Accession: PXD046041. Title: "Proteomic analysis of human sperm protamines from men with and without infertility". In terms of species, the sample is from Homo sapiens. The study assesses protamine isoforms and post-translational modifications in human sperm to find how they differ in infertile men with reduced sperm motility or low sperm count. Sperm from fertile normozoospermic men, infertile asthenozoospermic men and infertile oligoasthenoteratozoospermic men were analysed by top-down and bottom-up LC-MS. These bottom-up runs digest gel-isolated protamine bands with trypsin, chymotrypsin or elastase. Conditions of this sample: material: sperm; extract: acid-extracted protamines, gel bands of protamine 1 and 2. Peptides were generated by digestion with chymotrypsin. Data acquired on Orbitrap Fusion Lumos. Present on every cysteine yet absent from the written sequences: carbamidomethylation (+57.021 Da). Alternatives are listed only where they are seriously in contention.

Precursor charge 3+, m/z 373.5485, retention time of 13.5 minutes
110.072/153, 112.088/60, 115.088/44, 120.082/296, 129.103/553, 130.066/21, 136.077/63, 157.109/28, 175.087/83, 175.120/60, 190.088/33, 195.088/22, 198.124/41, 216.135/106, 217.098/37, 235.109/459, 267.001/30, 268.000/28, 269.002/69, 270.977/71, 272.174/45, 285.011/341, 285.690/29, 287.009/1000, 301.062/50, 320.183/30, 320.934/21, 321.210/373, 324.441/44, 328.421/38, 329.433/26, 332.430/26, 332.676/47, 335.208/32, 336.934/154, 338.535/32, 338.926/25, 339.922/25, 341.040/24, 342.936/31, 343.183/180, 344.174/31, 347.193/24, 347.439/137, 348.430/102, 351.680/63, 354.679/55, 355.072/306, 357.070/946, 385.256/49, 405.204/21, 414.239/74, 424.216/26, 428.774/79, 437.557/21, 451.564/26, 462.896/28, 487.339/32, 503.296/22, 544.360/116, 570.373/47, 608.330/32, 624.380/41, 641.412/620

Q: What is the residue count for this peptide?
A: The peptide is 10 residues long.

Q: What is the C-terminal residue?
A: Alanine [A].

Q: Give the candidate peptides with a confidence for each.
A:
1. DFSKPGIKRA, firm

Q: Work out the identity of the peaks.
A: 487.339 -> y_4; 544.360 -> y_5; 641.412 -> y_6; 321.210 -> y_6^2; 385.256 -> y_7^2; 428.774 -> y_8^2; 335.208 -> y_9^3; 624.380 -> y_6-17; 235.109 -> a_2; 112.088 -> immonium R-17; 120.082 -> immonium F